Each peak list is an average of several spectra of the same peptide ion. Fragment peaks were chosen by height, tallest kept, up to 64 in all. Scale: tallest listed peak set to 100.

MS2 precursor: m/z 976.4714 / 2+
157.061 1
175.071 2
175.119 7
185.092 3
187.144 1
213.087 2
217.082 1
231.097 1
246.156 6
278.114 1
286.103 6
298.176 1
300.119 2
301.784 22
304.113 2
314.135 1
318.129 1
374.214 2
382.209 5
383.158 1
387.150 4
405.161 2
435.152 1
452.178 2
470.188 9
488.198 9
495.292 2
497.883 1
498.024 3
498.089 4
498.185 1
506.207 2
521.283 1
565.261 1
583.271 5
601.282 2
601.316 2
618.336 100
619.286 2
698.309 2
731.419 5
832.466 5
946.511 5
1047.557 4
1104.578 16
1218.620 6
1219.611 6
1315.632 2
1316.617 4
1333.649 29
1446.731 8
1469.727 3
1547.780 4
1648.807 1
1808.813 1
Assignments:
175.119  y1 +R
246.156  y2 +A
374.214  y3 +Q
521.283  y4 +F
618.336  y5 +P
731.419  y6 +I
832.466  y7 +T
946.511  y8 +N
1047.557  y9 +T
1104.578  y10 +G
1219.611  y11 +N(+0.98)
1333.649  y12 +N
1446.731  y13 +L
1547.780  y14 +T
175.071  b2 +SS
304.113  b3 +E
405.161  b4 +T
506.207  b5 +T
619.286  b6 +L
1315.632  y12-H2O
157.061  b2-H2O
286.103  b3-H2O
387.150  b4-H2O
488.198  b5-H2O
601.282  b6-H2O
213.087  int. ET-H2O
217.082  int. SE
231.097  int. ET
300.119  int. SET-H2O
318.129  int. SET
Putative peptide: SSETTLNN(+0.98)GTNTIPFQAR
Match confidence: good, 85%
Next best: SSETTLN(+0.98)NGTNTIPFQAR (speculative, 15%)
Same sequence; the site is what is uncertain.
PTMs: deamidation on N8; Elemental formula: C81H130N24O32; Theoretical neutral mass: 1950.9283 Da; Bonds covered: 16 of 17; Residues whose order the peaks leave open: none

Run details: The sample was sourced from Escherichia coli. Which fragmentation method? HCD.